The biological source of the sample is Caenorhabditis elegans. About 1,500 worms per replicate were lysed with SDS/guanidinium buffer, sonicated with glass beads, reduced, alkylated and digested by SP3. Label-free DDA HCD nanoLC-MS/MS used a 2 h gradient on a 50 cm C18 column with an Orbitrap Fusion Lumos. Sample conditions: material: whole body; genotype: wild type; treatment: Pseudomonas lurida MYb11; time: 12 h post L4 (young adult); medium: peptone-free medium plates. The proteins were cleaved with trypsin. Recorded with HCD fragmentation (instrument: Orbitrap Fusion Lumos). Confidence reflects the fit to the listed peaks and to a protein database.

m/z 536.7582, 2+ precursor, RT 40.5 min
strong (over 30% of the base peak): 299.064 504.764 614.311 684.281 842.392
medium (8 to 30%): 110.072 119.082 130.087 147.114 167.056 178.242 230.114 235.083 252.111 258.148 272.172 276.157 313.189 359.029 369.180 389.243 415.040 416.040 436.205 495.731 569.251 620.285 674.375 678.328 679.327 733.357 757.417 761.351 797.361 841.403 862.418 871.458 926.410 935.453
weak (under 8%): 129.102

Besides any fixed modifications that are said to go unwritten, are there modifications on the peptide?
Yes, the following: oxidation on M3.

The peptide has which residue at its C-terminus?
Lysine, i.e. K.

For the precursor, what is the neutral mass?
1071.502 Da, where the mass equals 2 times (m/z − 1.00728).

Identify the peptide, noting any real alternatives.
HNM(ox)GIDIEK 99%

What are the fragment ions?
Imm-H 110.07; y1-H2O 129.10; y1-NH3 130.09; y1 147.11; b2-NH3 235.08; b2 252.11; y2-H2O 258.15; y2 276.16; y3 389.24; parent-CH4SO^2+ 504.76; b5 569.25; b6-CH4SO 620.29; y6 674.38; b6 684.28; y7-CH4SO 757.42; b7 797.36; y8-CH4SO 871.46; b8 926.41; y8 935.45

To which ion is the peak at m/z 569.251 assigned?
The m/z 569.251 peak is b5, meaning the first 5 residues (HNMGI), charge 1+.

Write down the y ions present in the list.
y1, y2, y3, y6 and y8.